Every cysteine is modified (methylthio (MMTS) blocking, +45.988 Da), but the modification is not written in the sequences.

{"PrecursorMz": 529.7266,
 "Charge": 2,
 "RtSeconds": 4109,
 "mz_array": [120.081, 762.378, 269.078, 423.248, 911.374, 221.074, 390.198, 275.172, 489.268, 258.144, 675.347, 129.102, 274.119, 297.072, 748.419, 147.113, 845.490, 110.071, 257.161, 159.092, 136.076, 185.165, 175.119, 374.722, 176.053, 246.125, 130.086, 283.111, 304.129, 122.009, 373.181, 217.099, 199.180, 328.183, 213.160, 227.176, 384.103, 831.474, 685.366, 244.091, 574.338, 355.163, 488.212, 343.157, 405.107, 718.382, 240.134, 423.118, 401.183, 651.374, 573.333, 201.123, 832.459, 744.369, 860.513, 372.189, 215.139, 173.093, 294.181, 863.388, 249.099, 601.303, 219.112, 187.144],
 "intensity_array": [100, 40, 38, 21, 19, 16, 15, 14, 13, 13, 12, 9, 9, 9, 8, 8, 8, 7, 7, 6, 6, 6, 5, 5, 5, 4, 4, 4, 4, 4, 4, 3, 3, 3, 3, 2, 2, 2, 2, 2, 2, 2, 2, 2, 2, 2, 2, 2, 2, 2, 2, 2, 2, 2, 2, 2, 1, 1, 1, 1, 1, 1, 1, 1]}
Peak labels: imm. F (120.081), y1-H2O (129.102), y1-NH3 (130.086), y1 (147.113), imm. W (159.092), internal DQ (244.091), internal SW-CO (246.125), y2-H2O (257.161), y2-NH3 (258.144), a2 (269.078), internal SW (274.119), y2 (275.172), b2 (297.072), y3-H2O (372.189), y6-NH3²⁺ (373.181), b3 (384.103), y3 (390.198), internal WVD (401.183), internal CSW-H2O (405.107), internal CSW (423.118), internal SWVD (488.212), y4 (489.268), y5 (675.347), y6-H2O (744.369), y6 (762.378), y7 (911.374)
Top candidate: FCSWVDQK - 0.99
Modified residues: only the fixed ones
Backbone bonds with an ion: 7 of 7
Organism: Rattus norvegicus
Observed mass: 1057.439 Da

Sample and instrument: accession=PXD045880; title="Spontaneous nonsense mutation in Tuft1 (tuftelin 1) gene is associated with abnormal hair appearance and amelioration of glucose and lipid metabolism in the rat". Source organism: Rattus norvegicus. The study asks how a spontaneous nonsense mutation in the Tuft1 gene, found in the BXH6 recombinant inbred rat strain, affects glucose and lipid metabolism. Liver proteomes of four wild-type and four Tuft1 mutant BXH6 rats were compared by label-free DDA proteomics. Sample conditions: strain: BXH6 recombinant inbred; material: liver; genotype: Tuft1 nonsense mutant. Proteins were subjected to digestion with trypsin. Mass spectrometer: Orbitrap Exploris 480. Fragmentation method: HCD.